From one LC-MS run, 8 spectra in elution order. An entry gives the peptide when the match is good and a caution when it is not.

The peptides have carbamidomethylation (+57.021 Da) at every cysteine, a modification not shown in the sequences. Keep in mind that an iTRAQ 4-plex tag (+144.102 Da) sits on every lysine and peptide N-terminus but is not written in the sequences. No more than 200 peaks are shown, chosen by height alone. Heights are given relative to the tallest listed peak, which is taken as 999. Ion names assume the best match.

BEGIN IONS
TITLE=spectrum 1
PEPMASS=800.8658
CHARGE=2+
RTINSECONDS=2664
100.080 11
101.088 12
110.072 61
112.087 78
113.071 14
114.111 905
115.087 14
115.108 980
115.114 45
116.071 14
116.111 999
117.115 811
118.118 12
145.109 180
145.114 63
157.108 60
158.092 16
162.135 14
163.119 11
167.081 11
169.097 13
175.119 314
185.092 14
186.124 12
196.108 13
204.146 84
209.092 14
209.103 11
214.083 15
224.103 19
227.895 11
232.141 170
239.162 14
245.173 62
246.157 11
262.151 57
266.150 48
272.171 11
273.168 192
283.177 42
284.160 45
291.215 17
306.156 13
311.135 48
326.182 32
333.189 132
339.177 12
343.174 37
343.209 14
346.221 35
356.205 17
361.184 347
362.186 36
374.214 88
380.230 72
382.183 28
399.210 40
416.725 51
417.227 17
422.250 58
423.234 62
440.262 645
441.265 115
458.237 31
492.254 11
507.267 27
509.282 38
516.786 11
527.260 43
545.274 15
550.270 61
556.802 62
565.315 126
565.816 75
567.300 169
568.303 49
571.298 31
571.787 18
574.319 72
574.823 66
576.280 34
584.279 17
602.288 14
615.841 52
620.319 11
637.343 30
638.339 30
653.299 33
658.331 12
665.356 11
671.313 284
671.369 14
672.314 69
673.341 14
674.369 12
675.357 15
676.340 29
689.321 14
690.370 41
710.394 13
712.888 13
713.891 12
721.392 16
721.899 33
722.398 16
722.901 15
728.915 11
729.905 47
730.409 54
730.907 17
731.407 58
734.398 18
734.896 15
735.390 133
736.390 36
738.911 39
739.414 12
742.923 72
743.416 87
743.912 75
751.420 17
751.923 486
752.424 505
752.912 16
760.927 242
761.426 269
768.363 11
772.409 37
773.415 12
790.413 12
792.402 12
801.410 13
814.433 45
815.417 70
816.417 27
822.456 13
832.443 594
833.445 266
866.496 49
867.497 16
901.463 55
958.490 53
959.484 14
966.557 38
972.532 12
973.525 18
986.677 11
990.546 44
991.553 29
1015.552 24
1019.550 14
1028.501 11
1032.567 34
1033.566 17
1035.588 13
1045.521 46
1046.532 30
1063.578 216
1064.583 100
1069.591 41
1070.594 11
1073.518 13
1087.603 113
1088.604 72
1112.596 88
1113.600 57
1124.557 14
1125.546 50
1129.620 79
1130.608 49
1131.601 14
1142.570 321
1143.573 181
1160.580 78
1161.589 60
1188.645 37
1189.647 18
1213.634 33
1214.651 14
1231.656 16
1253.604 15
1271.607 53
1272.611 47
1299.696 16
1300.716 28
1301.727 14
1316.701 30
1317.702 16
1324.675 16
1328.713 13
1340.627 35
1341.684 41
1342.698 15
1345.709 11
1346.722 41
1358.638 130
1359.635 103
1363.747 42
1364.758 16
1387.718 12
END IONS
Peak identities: 175.119 [y(1)] | 262.151 [y(2)] | 399.210 [y(3)] | 567.300 [y(5)] | 638.339 [y(6)] | 735.390 [y(7)] | 832.443 [y(8)] | 416.725 [y(8)++] | 232.141 [b(1)] | 361.184 [b(2)] | 458.237 [b(3)] | 545.274 [b(4)] | 602.288 [b(5)] | 157.108 [y(1)-H2O] | 158.092 [y(1)-NH3] | 382.183 [y(3)-NH3] | 550.270 [y(5)-NH3] | 814.433 [y(8)-H2O] | 815.417 [y(8)-NH3] | 901.463 [y(9)-H3PO4] | 958.490 [y(10)-H3PO4] | 1045.521 [y(11)-H3PO4] | 1142.570 [y(12)-H3PO4] | 571.787 [y(12)-H3PO4++] | 1271.607 [y(13)-H3PO4] | 343.174 [b(2)-H2O] | 527.260 [b(4)-H2O] | 584.279 [b(5)-H2O] | 671.313 [b(6)-H3PO4] | 768.363 [b(7)-H3PO4] | 204.146 [a(1)] | 333.189 [a(2)] | 266.150 [internal-PPA] | 306.156 [internal-PAH] | 571.298 [internal-PPAPAH] | 110.072 [H immonium] | 112.087 [R-NH3 immonium] | 145.109 [tag ion] | 114.111 [tag reporter] | 115.108 [tag reporter] | 115.114 [tag reporter] | 116.111 [tag reporter] | 117.115 [tag reporter] | 118.118 [tag reporter iso1] | 362.186 [b(2) iso1] | 417.227 [y(8)++ iso1] | 568.303 [y(5) iso1] | 672.314 [b(6)-H3PO4 iso1] | 736.390 [y(7) iso1] | 816.417 [y(8)-NH3 iso1] | 833.445 [y(8) iso1] | 1046.532 [y(11)-H3PO4 iso1] | 1143.573 [y(12)-H3PO4 iso1] | 1272.611 [y(13)-H3PO4 iso1]
Top candidate: SEPSGS(ph)PPAPAHSR
Est. probability: 98%
Next best: none found
Chemical formula: C61[13C]3H102N20[15N]O25P
Precursor error: +0.4 ppm
Intensity explained: 54%
Observed mass: 1599.717 Da

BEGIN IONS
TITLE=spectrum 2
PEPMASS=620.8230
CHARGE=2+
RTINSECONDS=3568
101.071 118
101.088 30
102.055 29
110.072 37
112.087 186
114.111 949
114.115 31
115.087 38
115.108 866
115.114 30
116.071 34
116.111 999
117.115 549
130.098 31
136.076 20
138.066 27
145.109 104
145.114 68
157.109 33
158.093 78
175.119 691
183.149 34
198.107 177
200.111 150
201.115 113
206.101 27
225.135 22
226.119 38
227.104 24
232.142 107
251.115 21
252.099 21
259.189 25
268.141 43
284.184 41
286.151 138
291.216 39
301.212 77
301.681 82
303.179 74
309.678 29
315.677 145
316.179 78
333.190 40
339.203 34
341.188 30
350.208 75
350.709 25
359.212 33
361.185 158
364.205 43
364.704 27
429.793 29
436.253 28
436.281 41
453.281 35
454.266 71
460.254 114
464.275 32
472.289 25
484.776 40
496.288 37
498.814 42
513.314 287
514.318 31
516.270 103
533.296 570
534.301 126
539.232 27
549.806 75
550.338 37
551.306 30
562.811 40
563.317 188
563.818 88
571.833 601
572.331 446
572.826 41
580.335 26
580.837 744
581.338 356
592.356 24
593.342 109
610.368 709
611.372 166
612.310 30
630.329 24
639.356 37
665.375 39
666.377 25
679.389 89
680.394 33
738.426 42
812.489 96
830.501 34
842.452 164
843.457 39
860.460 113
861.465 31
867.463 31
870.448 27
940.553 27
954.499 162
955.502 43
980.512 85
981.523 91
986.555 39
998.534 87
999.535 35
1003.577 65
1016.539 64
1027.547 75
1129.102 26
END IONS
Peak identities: 175.119 [y(1)] | 303.179 [y(2)] | 513.314 [y(4)] | 610.368 [y(5)] | 301.212 [b(1)] | 464.275 [b(2)] | 157.109 [y(1)-H2O] | 158.093 [y(1)-NH3] | 286.151 [y(2)-NH3] | 496.288 [y(4)-NH3] | 593.342 [y(5)-NH3] | 679.389 [y(6)-H3PO4] | 842.452 [y(7)-H3PO4] | 533.296 [b(3)-H3PO4] | 315.677 [b(4)-H3PO4++] | 364.205 [b(5)-H3PO4++] | 484.776 [b(7)-H3PO4++] | 436.281 [a(2)] | 571.833 [precursor-H3PO4++] | 612.310 [precursor-NH3++] | 339.203 [internal-PIQ] | 101.071 [Q immonium] | 112.087 [R-NH3 immonium] | 136.076 [Y immonium] | 145.109 [tag ion] | 114.111 [tag reporter] | 114.115 [tag reporter] | 115.108 [tag reporter] | 115.114 [tag reporter] | 116.111 [tag reporter] | 117.115 [tag reporter] | 316.179 [b(4)-H3PO4++ iso1] | 364.704 [b(5)-H3PO4++ iso1] | 514.318 [y(4) iso1] | 534.301 [b(3)-H3PO4 iso1] | 572.331 [precursor-H3PO4++ iso1] | 611.372 [y(5) iso1] | 680.394 [y(6)-H3PO4 iso1] | 843.457 [y(7)-H3PO4 iso1]
Top candidate: RYS(ph)PPIQR
Est. probability: 99%
Next best: none found
Chemical formula: C49[13C]3H86N16[15N]O16P
Precursor error: +5.4 ppm
Intensity explained: 63%
Observed mass: 1239.631 Da

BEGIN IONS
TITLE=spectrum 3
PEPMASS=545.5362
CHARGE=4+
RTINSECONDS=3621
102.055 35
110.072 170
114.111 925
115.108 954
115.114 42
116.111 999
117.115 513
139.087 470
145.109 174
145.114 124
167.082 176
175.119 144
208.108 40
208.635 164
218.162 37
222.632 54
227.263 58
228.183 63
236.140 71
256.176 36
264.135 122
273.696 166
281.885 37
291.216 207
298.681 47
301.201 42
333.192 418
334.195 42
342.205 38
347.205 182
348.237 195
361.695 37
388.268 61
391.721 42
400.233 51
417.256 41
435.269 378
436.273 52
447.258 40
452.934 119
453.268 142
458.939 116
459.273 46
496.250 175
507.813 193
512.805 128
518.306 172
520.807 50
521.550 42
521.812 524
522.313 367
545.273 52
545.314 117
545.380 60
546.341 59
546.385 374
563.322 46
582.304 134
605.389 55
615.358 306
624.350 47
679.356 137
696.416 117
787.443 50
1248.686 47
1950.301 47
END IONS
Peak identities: 291.216 [y(1)] | 348.237 [y(2)] | 435.269 [y(3)] | 582.304 [y(4)] | 679.356 [y(5)] | 347.205 [b(2)] | 521.812 [b(7)++] | 417.256 [y(3)-H2O] | 518.306 [y(4)-CH4SO] | 615.358 [y(5)-CH4SO] | 624.350 [b(5)-H2O] | 512.805 [b(7)-H2O++] | 218.162 [a(1)] | 696.416 [internal-PPTQK] | 145.109 [tag ion] | 114.111 [tag reporter] | 115.108 [tag reporter] | 115.114 [tag reporter] | 116.111 [tag reporter] | 117.115 [tag reporter] | 436.273 [y(3) iso1] | 522.313 [b(7)++ iso1]
Top candidate: TTPPTQKPPS(ph)PPM(ox)SGK
Est. probability: 75%
Next best: TTPPT(ph)QKPPSPPM(ox)SGK, 15%
Observed mass: 2178.116 Da

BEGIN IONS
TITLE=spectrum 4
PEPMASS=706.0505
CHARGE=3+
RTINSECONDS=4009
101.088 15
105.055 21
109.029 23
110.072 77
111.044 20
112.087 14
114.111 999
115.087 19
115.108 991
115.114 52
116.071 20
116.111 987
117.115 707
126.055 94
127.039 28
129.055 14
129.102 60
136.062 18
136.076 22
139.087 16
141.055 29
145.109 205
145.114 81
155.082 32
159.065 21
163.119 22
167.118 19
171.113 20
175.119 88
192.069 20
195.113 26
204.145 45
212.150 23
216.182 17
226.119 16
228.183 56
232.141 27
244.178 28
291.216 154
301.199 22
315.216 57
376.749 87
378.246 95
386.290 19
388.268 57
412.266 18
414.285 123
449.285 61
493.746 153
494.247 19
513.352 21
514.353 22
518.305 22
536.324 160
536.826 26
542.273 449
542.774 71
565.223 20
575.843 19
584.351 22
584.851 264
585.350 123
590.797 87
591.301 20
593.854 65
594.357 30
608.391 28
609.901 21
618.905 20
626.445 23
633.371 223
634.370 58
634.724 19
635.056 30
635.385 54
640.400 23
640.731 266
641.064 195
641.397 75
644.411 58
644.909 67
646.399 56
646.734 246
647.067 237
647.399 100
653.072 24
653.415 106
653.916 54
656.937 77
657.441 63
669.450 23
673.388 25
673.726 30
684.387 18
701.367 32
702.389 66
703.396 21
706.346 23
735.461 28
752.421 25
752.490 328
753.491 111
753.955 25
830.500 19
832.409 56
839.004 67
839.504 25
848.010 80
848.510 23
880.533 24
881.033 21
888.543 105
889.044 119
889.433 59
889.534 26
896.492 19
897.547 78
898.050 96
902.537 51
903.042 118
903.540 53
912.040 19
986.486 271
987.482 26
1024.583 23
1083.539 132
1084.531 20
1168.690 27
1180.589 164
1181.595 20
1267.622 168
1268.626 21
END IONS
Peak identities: 291.216 [y(1)] | 378.246 [y(2)] | 449.285 [y(3)] | 633.371 [y(5)] | 244.178 [b(1)] | 315.216 [b(2)] | 414.285 [b(3)] | 513.352 [b(4)] | 669.450 [b(5)] | 518.305 [y(4)-H2O] | 702.389 [y(6)-H3PO4] | 1168.690 [y(9)-H3PO4] | 584.851 [y(9)-H3PO4++] | 752.490 [b(6)-H3PO4] | 376.749 [b(6)-H3PO4++] | 609.901 [b(9)-H3PO4++] | 216.182 [a(1)] | 386.290 [a(3)] | 673.388 [precursor-H3PO4+++] | 112.087 [R-NH3 immonium] | 145.109 [tag ion] | 114.111 [tag reporter] | 115.108 [tag reporter] | 115.114 [tag reporter] | 116.111 [tag reporter] | 117.115 [tag reporter] | 585.350 [y(9)-H3PO4++ iso1] | 634.370 [y(5) iso1] | 673.726 [precursor-H3PO4+++ iso1] | 703.396 [y(6)-H3PO4 iso1] | 753.491 [b(6)-H3PO4 iso1]
Top candidate: VAVVRT(ph)PPKS(ph)PSASK
Est. probability: 60%
Next best: VAVVRT(ph)PPKSPS(ph)ASK, 35%
Observed mass: 2115.130 Da

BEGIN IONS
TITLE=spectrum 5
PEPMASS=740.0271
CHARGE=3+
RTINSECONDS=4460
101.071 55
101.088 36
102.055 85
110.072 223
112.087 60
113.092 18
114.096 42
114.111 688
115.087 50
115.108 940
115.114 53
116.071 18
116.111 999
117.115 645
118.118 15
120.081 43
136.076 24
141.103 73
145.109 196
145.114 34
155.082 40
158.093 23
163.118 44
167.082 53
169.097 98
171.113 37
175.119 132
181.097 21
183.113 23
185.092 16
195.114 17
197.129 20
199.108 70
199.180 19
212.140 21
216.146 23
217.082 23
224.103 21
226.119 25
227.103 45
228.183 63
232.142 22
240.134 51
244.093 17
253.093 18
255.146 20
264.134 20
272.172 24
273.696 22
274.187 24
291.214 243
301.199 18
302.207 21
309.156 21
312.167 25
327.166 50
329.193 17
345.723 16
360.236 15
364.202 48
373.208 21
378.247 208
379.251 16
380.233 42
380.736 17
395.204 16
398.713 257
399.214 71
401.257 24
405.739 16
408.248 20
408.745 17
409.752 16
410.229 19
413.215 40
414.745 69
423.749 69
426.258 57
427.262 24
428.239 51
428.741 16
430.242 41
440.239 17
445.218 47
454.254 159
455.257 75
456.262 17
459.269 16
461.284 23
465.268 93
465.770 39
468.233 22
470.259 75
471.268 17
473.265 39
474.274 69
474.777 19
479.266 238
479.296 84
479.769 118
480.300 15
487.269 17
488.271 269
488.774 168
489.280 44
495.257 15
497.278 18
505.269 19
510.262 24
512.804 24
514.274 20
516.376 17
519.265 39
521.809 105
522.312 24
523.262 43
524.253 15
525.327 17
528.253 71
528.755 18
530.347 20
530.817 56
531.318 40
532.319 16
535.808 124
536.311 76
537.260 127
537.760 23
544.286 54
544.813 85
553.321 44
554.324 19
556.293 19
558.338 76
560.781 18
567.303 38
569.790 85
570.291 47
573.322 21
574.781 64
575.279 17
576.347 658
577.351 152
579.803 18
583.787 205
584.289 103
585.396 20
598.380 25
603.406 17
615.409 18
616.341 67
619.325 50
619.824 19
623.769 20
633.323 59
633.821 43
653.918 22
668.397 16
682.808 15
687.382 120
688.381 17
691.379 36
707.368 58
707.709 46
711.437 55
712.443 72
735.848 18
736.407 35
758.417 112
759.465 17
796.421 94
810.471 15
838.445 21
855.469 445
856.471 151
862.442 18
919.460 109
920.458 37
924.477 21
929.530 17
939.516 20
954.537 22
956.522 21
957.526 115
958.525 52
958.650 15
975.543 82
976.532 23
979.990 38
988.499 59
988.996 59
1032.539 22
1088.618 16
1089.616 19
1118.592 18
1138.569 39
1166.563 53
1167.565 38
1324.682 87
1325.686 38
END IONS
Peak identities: 175.119 [y(1)] | 272.172 [y(2)] | 329.193 [y(3)] | 430.242 [y(4)] | 616.341 [y(6)] | 687.382 [y(7)] | 758.417 [y(8)] | 855.469 [y(9)] | 428.239 [y(9)++] | 954.537 [y(10)] | 1324.682 [y(14)] | 573.322 [b(4)] | 364.202 [b(6)++] | 158.093 [y(1)-NH3] | 255.146 [y(2)-NH3] | 312.167 [y(3)-NH3] | 413.215 [y(4)-NH3] | 838.445 [y(9)-NH3] | 924.477 [y(20)-H3PO4++] | 556.293 [b(4)-NH3] | 796.421 [b(7)-H3PO4] | 398.713 [b(7)-H3PO4++] | 519.265 [b(10)-H3PO4++] | 1166.563 [b(11)-H3PO4] | 583.787 [b(11)-H3PO4++] | 623.769 [b(11)-H2O++] | 633.323 [b(12)-H3PO4++] | 707.368 [precursor-H3PO4+++] | 240.134 [internal-PAA] | 327.166 [internal-PAAS] | 101.071 [Q immonium] | 102.055 [E immonium] | 112.087 [R-NH3 immonium] | 145.109 [tag ion] | 114.111 [tag reporter] | 115.108 [tag reporter] | 115.114 [tag reporter] | 116.111 [tag reporter] | 117.115 [tag reporter] | 118.118 [tag reporter iso1] | 399.214 [b(7)-H3PO4++ iso1] | 428.741 [y(9)++ iso1] | 584.289 [b(11)-H3PO4++ iso1] | 633.821 [b(12)-H3PO4++ iso1] | 688.381 [y(7) iso1] | 707.709 [precursor-H3PO4+++ iso1] | 856.471 [y(9) iso1] | 1167.565 [b(11)-H3PO4 iso1] | 1325.686 [y(14) iso1]
Top candidate: QGSRPGS(ph)PGSEVPAASVTGPR
Est. probability: 95%
Next best: none found
Chemical formula: C86[13C]3H149N29[15N]O34P
Precursor error: -3.0 ppm
Intensity explained: 46%
Observed mass: 2217.059 Da

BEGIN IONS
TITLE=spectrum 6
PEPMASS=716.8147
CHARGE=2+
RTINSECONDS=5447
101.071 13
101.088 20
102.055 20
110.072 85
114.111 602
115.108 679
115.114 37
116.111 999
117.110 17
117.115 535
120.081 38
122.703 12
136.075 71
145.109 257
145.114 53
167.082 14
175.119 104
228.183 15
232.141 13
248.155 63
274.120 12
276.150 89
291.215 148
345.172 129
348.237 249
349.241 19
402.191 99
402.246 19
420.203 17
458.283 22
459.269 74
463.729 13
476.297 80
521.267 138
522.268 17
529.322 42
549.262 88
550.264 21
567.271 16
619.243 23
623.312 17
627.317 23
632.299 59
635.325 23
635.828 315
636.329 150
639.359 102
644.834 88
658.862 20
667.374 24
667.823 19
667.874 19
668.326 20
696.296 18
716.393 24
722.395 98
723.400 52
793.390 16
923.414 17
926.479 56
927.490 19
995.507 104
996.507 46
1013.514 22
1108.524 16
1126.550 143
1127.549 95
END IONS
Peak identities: 291.215 [y(1)] | 348.237 [y(2)] | 476.297 [y(3)] | 639.359 [y(4)] | 276.150 [b(1)] | 458.283 [y(3)-H2O] | 459.269 [y(3)-NH3] | 722.395 [y(5)-CH4SO] | 345.172 [b(2)-H3PO4] | 402.191 [b(3)-H3PO4] | 549.262 [b(4)-H3PO4] | 696.296 [b(5)-H3PO4] | 248.155 [a(1)] | 667.823 [precursor-H3PO4++] | 101.071 [Q immonium] | 120.081 [F immonium] | 136.075 [Y immonium] | 145.109 [tag ion] | 114.111 [tag reporter] | 115.108 [tag reporter] | 115.114 [tag reporter] | 116.111 [tag reporter] | 117.110 [tag reporter] | 117.115 [tag reporter] | 349.241 [y(2) iso1] | 550.264 [b(4)-H3PO4 iso1] | 668.326 [precursor-H3PO4++ iso1] | 723.400 [y(5)-CH4SO iso1]
Top candidate: MS(ph)GFM(ox)YQGK
Est. probability: 99%
Next best: none found
Chemical formula: C54[13C]6H94N13[15N]2O19PS2
Precursor error: -1.6 ppm
Intensity explained: 71%
Observed mass: 1431.615 Da

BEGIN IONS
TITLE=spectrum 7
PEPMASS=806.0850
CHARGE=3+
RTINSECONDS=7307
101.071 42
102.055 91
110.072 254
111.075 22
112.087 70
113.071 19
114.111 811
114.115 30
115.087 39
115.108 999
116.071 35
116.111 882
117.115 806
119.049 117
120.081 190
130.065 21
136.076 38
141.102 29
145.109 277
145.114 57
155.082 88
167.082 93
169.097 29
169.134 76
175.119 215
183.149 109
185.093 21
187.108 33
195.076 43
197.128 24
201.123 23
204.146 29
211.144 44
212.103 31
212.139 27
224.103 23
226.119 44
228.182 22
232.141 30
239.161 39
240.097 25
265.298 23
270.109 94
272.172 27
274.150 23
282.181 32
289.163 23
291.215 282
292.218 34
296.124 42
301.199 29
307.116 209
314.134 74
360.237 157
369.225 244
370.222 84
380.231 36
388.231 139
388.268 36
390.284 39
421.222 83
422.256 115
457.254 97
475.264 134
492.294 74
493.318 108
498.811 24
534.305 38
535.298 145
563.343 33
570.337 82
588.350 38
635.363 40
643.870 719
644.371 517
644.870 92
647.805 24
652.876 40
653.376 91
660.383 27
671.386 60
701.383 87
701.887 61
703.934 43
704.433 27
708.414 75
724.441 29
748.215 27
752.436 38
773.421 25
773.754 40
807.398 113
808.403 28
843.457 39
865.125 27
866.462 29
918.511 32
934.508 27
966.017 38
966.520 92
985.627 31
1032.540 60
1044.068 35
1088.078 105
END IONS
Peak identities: 175.119 [y(1)] | 272.172 [y(2)] | 369.225 [y(3)] | 232.141 [b(1)] | 289.163 [b(2)] | 388.231 [b(3)] | 475.264 [b(4)] | 588.350 [b(5)] | 1032.540 [b(9)] | 535.298 [y(5)-H3PO4] | 934.508 [y(9)-H3PO4] | 643.870 [y(12)-H3PO4++] | 701.383 [y(13)-H3PO4++] | 966.017 [y(18)-H3PO4++] | 1044.068 [y(20)-H3PO4++] | 370.222 [b(3)-H2O] | 457.254 [b(4)-H2O] | 570.337 [b(5)-H2O] | 671.386 [b(6)-H2O] | 204.146 [a(1)] | 360.237 [a(3)] | 773.421 [precursor-H3PO4+++] | 653.376 [internal-PVRTAQ] | 101.071 [Q immonium] | 112.087 [R-NH3 immonium] | 145.109 [tag ion] | 114.111 [tag reporter] | 114.115 [tag reporter] | 115.108 [tag reporter] | 116.111 [tag reporter] | 117.115 [tag reporter] | 644.371 [y(12)-H3PO4++ iso1] | 644.870 [y(12)-H3PO4++ iso2] | 701.887 [y(13)-H3PO4++ iso1] | 773.754 [precursor-H3PO4+++ iso1]
Top candidate: SGVSITIDDPVRTAQVPS(ph)PPR
Est. probability: 99%
Next best: none found
Chemical formula: C98[13C]3H171N29[15N]O36P
Precursor error: +2.1 ppm
Intensity explained: 64%
Observed mass: 2415.233 Da

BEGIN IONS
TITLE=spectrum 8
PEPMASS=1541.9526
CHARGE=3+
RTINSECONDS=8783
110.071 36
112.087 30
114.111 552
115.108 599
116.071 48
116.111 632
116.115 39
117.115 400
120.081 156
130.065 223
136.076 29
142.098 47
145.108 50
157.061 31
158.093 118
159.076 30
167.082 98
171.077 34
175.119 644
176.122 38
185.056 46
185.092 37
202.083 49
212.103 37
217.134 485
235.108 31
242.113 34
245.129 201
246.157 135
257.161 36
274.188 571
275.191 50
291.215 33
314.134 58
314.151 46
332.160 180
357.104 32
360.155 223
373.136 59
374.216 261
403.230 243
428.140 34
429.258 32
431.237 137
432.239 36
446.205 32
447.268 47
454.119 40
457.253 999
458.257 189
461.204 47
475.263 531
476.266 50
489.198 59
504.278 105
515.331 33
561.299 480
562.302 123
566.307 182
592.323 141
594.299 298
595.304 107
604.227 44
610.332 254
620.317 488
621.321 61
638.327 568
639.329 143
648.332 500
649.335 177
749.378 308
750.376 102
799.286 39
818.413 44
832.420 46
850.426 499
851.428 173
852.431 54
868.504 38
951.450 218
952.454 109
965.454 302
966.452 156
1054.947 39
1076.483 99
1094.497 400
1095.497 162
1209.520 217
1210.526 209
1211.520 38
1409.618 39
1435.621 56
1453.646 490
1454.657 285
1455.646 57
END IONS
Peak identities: 175.119 [y(1)] | 274.188 [y(2)] | 403.230 [y(3)] | 504.278 [y(4)] | 561.299 [y(5)] | 648.332 [y(6)] | 749.378 [y(7)] | 850.426 [y(8)] | 965.454 [y(9)] | 1094.497 [y(10)] | 1209.520 [y(11)] | 1453.646 [y(13)] | 246.157 [b(1)] | 374.216 [b(2)] | 475.263 [b(3)] | 638.327 [b(4)] | 951.450 [b(7)] | 158.093 [y(1)-NH3] | 257.161 [y(2)-NH3] | 832.420 [y(8)-H2O] | 1076.483 [y(10)-H2O] | 457.253 [b(3)-H2O] | 620.317 [b(4)-H2O] | 818.413 [b(6)-H2O] | 447.268 [a(3)] | 610.332 [a(4)] | 159.076 [internal-GT] | 202.083 [internal-SN] | 212.103 [internal-NP] | 217.134 [internal-PF-CO] | 235.108 [internal-FS] | 245.129 [internal-PF] | 314.134 [internal-PTD] | 314.151 [internal-PFS-H2O] | 332.160 [internal-PFS] | 360.155 [internal-PFD] | 446.205 [internal-NPFS] | 489.198 [internal-PFDE] | 604.227 [internal-PFDED] | 112.087 [R-NH3 immonium] | 120.081 [F immonium] | 136.076 [Y immonium] | 145.108 [tag ion] | 114.111 [tag reporter] | 115.108 [tag reporter] | 116.111 [tag reporter] | 116.115 [tag reporter] | 117.115 [tag reporter] | 176.122 [y(1) iso1] | 275.191 [y(2) iso1] | 458.257 [b(3)-H2O iso1] | 476.266 [b(3) iso1] | 562.302 [y(5) iso1] | 621.321 [b(4)-H2O iso1] | 639.329 [b(4) iso1] | 649.335 [y(6) iso1] | 750.376 [y(7) iso1] | 851.428 [y(8) iso1] | 852.431 [y(8) iso2] | 952.454 [b(7) iso1] | 966.452 [y(9) iso1] | 1095.497 [y(10) iso1] | 1210.526 [y(11) iso1] | 1211.520 [y(11) iso2] | 1454.657 [y(13) iso1]
Top candidate: TQTYPTDWS(ph)DDESNNPFSSTDANGDSNPFDEDTTSGTEVR
Est. probability: 25%
Next best: TQTYPTDWSDDESNNPFSSTDANGDS(ph)NPFDEDTTSGTEVR, 20%; TQTYPTDWSDDESNNPFS(ph)STDANGDSNPFDEDTTSGTEVR, 10%; TQTYPTDWSDDESNNPFSS(ph)TDANGDSNPFDEDTTSGTEVR, 10%
Observed mass: 4622.836 Da

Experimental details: Origin (species): Mus musculus. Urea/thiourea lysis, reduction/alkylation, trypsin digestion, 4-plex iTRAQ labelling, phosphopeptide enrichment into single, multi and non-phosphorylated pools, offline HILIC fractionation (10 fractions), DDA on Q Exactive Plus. Conditions of this sample: material: primary astrocytes; extract: singly phosphorylated peptides; fraction: 2. The proteins had been digested by trypsin.